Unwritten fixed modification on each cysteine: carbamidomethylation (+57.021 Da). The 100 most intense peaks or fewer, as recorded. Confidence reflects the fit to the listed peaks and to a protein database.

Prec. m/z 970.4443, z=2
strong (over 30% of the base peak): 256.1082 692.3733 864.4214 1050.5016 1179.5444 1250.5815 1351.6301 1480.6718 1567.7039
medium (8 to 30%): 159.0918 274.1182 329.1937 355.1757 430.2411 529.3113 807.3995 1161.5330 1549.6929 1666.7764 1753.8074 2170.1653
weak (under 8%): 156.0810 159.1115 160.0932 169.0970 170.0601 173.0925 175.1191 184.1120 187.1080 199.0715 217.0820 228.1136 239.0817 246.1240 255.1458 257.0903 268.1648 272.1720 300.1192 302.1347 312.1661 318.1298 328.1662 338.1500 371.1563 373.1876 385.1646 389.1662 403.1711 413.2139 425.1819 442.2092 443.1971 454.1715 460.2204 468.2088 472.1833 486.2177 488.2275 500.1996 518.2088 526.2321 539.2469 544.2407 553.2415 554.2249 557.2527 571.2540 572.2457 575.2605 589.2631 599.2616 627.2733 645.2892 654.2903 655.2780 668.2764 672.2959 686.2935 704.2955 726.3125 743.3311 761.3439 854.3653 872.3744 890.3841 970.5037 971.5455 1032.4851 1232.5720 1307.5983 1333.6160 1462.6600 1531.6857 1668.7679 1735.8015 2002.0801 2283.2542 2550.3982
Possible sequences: {"WSVSETAEWGDYVTGPR": "99%"}
Mods: none | Formula: C87H122N22O29 | Theoretical neutral mass: 1938.8748 Da | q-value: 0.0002 | From protein: Ketol-acid reductoisomerase (NADP(+)) (ilvC, A0ABY3YYL1) | Organism: Streptomyces rimosus
Annotation: y_1 175.1191, y_2 272.1720, y_3 329.1937, y_4 430.2411, y_5 529.3113, y_6 692.3733, y_7 807.3995, y_8 864.4214, y_9 1050.5016, y_10 1179.5444, y_11 1250.5815, y_12 1351.6301, y_13 1480.6718, y_14 1567.7039, y_15 1666.7764, y_16 1753.8074, b_2 274.1182, b_3 373.1876, b_4 460.2204, b_5 589.2631, b_7 761.3439, b_8 890.3841, y_2-17 255.1458, y_3-17 312.1661, y_4-17 413.2139, y_9-18 1032.4851, y_10-18 1161.5330, y_11-18 1232.5720, y_12-18 1333.6160, y_13-18 1462.6600, y_14-18 1549.6929, y_16-18 1735.8015, b_2-18 256.1082, b_3-18 355.1757, b_4-18 442.2092, b_5-18 571.2540, b_6-18 672.2959, b_7-18 743.3311, b_8-18 872.3744, a_2 246.1240, internal SV-28 159.1115, internal SV-18 169.0970, internal TA 173.0925, internal SV 187.1080, internal SE-18 199.0715, internal SE 217.0820, internal SET-18 300.1192, internal ETA 302.1347, internal SET 318.1298, internal SETA 389.1662, Imm-W 159.0918, Imm-W isotope 160.0932

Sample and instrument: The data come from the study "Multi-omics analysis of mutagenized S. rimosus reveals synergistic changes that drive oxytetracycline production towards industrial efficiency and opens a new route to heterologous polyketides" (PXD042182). The analysed material came from Streptomyces rimosus subsp. rimosus. Sample details: material: cells. The enzyme used for digestion was trypsin. Instrument for these spectra: Q Exactive HF. These are deconvoluted peaks, so an ion of higher charge, the precursor included, can appear at its 1+ m/z.